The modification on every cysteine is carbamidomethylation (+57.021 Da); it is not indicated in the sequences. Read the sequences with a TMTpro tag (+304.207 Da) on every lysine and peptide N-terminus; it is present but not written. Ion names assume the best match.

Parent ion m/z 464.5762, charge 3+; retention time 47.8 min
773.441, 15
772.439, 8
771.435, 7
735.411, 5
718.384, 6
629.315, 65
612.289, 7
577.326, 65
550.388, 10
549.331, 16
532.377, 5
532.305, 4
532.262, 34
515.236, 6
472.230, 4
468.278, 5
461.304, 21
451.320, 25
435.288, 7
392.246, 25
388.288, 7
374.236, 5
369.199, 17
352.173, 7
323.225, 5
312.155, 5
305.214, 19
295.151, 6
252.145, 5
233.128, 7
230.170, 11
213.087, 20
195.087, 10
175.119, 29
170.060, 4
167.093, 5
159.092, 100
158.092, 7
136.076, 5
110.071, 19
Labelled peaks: y_1 +R (175.12), y_3 +GH (369.20), y_4 +Y (532.26), y_5 +P (629.32), b_1 +S (392.25), b_3 +AN (577.33), y_1-NH3 (158.09), y_2-NH3 (295.15), y_3-NH3 (352.17), y_4-NH3 (515.24), y_5-NH3 (612.29), a_2 (435.29), a_3 (549.33), int GH-CO (167.09), int GH (195.09), H immonium (110.07), Y immonium (136.08), W immonium (159.09), intact tag (305.21)
Sequence: SANWPYGHR
Confidence: 0.99
Mods: only the fixed ones
Monoisotopic mass: 1390.7067 Da
Backbone bonds with an ion: 6 of 8
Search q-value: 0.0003
Protein match: Lysyl oxidase homolog 3 (Loxl3, Q9Z175)
Measured neutral mass: 1390.707 Da
Residues the ladder does not order: A2-N3, G7-H8

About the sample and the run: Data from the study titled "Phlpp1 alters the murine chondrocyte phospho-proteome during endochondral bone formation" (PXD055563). The sample is from Mus musculus. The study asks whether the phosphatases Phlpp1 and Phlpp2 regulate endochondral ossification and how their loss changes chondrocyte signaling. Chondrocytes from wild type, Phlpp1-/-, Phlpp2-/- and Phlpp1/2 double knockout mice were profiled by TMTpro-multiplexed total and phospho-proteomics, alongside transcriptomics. Sample conditions: material: chondrocytes; extract: total protein (unenriched); fraction: 06. The digesting enzyme was trypsin. The peptides were measured on Orbitrap Fusion Lumos.